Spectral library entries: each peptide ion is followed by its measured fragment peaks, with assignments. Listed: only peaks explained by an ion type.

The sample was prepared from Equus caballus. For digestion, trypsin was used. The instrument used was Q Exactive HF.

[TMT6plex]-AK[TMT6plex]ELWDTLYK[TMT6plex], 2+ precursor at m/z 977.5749
230.170 100 whole tag
273.212 6 a1
301.207 10 b1
376.275 50 y1
539.339 33 y2
601.352 13 b6^2
630.470 8 a2
651.876 10 b7^2
652.422 11 y3
658.464 16 b2
708.418 6 b8^2
753.470 47 y4
759.512 9 a3
787.507 28 b3
827.484 8 y9^2
868.496 13 y5
872.596 8 a4
900.590 19 b4
968.578 11 prec-18^2
1054.576 14 y6
1058.675 7 a5
1086.671 11 b5
1167.660 12 y7
1201.697 61 b6
1296.701 7 y8
1302.745 17 b7
1387.835 7 a8
1415.829 16 b8
1578.892 14 b9
Reliability: high

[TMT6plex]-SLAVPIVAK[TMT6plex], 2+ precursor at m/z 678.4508
230.170 100 whole tag
317.202 9 b1
376.275 12 y1
402.291 4 a2
430.286 11 b2
447.313 11 y2
473.328 6 a3
501.323 37 b3
546.381 10 y3
572.397 6 a4
600.392 26 b4
756.518 36 y5
855.586 4 y6
Reliability: high

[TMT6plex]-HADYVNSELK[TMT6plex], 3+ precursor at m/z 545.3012
110.072 19 immonium H
136.076 54 immonium Y
174.087 3 internal-NS-28
184.071 5 internal-NS-18
189.087 5 internal-SE-28
202.082 7 internal-NS
217.082 4 internal-SE
230.170 75 whole tag
277.150 47 b3^2
339.234 4 a1
358.681 14 b4^2
367.229 17 b1
376.275 62 y1
438.266 10 b2
465.237 4 b6^2
489.359 54 y2
553.292 100 b3
600.391 6 y3-18
618.402 14 y3
688.360 13 a4
705.433 19 y4
716.355 48 b4
787.429 5 a5
802.449 7 y5-17
815.424 12 b5
819.476 15 y5
929.461 4 b6
Reliability: high

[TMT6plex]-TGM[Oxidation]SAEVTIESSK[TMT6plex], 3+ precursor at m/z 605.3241
223.155 15 y2-18^2
230.170 100 whole tag
376.275 99 y1
463.307 41 y2
535.274 13 b3
550.339 75 y3
622.306 27 b4
661.371 16 y4-18
679.381 70 y4
693.343 35 b5
758.387 33 b6-64
792.465 17 y5
822.385 70 b6
893.513 14 y6
921.452 15 b7
1004.491 23 b8-18
1022.502 13 b8
Reliability: high

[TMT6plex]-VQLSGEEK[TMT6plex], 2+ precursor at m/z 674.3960
230.170 100 whole tag
301.243 17 a1
329.238 21 b1
376.275 34 y1
457.297 22 b2
505.318 9 y2
570.381 9 b3
657.412 5 b4
691.381 9 y4
778.414 17 y5
843.476 6 b6
891.498 11 y6
972.519 6 b7
1002.530 5 y7-17
1019.556 12 y7
Reliability: high